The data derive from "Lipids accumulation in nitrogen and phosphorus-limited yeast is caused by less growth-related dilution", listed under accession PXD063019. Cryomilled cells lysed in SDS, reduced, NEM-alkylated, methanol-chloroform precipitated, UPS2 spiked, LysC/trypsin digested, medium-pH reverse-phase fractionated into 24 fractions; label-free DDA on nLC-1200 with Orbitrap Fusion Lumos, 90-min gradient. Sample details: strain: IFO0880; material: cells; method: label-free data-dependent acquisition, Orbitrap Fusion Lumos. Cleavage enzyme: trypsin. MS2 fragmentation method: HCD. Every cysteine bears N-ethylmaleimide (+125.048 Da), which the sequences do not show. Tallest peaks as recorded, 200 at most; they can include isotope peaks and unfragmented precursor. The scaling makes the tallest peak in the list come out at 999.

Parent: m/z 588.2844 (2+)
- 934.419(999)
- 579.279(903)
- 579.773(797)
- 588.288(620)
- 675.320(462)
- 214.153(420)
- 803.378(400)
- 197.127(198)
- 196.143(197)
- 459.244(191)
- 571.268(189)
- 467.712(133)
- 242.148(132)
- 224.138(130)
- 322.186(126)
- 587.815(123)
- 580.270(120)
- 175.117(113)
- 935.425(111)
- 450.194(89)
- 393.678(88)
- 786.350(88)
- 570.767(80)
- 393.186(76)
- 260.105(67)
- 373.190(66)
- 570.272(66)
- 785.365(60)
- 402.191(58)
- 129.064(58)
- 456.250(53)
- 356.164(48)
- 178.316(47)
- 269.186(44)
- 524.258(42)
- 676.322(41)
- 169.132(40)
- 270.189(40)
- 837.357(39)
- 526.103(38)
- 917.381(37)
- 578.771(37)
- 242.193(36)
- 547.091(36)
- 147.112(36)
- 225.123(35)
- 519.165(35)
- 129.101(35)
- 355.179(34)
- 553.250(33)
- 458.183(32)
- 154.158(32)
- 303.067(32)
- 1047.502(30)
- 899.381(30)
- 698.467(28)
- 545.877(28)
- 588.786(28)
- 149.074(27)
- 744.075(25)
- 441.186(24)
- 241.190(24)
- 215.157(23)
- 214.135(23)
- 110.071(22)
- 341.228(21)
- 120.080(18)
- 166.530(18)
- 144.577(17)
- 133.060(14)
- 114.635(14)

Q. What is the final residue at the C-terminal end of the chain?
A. Arginine (R).

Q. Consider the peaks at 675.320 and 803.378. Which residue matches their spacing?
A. Observed 128.058, residue mass 128.059, matched to glutamine (Q).

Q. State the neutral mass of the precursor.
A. 1174.554 Da; that is (m/z − 1.00728) times 2.

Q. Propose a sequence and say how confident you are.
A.
#1 QIMQSEHFR - high

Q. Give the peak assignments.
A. {"175.117": "y1", "322.186": "y2", "459.244": "y3", "675.320": "y5", "803.378": "y6", "402.191": "y6²⁺", "934.419": "y7", "467.712": "y7²⁺", "1047.502": "y8", "524.258": "y8²⁺", "242.148": "b2", "373.190": "b3", "785.365": "y6-H2O", "786.350": "y6-NH3", "393.186": "y6-H2O²⁺", "393.678": "y6-NH3²⁺", "224.138": "b2-H2O", "225.123": "b2-NH3", "355.179": "b3-H2O", "356.164": "b3-NH3", "570.272": "b5-H2O", "837.357": "b7-NH3", "214.153": "a2", "579.279": "parent-H2O²⁺", "579.773": "parent-NH3²⁺", "260.105": "internal-MQ", "110.071": "Imm-H", "120.080": "Imm-F", "215.157": "a2 13C", "580.270": "parent-NH3²⁺ 13C", "676.322": "y5 13C", "935.425": "y7 13C"}